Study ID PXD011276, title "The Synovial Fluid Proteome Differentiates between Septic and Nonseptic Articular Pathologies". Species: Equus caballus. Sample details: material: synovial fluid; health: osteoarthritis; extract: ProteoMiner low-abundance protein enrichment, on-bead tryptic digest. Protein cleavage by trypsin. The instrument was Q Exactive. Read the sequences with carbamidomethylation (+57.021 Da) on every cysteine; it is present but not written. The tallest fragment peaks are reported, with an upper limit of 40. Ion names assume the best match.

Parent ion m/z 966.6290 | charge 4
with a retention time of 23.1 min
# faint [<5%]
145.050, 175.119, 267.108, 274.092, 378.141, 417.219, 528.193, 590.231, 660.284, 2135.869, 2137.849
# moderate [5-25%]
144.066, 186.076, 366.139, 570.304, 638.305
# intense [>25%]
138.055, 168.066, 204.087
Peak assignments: none made
Proposed sequence: no peptide assigned
Precursor neutral mass: 3862.487 Da